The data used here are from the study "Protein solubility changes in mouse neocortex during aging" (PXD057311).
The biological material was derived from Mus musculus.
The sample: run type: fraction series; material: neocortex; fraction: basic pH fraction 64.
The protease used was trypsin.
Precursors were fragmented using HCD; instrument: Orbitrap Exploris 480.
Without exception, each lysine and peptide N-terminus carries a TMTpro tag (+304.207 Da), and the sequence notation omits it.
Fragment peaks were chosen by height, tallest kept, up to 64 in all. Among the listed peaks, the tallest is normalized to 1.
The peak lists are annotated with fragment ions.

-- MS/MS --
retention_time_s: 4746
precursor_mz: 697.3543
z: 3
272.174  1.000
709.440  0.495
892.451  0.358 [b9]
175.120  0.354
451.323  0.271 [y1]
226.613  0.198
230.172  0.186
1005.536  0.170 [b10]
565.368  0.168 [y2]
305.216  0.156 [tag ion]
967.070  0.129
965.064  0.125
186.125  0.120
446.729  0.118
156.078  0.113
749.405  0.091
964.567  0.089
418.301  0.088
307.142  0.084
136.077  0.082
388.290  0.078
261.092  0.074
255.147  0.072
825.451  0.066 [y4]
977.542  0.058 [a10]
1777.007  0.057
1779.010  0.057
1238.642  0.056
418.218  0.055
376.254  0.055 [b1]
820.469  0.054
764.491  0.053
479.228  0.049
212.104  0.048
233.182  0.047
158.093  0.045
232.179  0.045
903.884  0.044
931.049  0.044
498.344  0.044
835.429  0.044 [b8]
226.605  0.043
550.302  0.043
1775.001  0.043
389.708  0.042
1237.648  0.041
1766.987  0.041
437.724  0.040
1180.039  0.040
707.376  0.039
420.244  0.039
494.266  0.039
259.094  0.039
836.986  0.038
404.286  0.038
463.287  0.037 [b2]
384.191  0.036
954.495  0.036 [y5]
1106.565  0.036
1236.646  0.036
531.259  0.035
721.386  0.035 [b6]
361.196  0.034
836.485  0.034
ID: ASSGGGGGGLMEEMNK
Confidence: 0.90
Theoretical neutral mass: 2089.0429 Da
Error: -0.9 ppm
Bonds covered: 10 of 15
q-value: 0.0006
Protein match: Ena/VASP-like protein (Evl, P70429)
Species: Mus musculus
Order taken from the database: S3-G6, E13-M14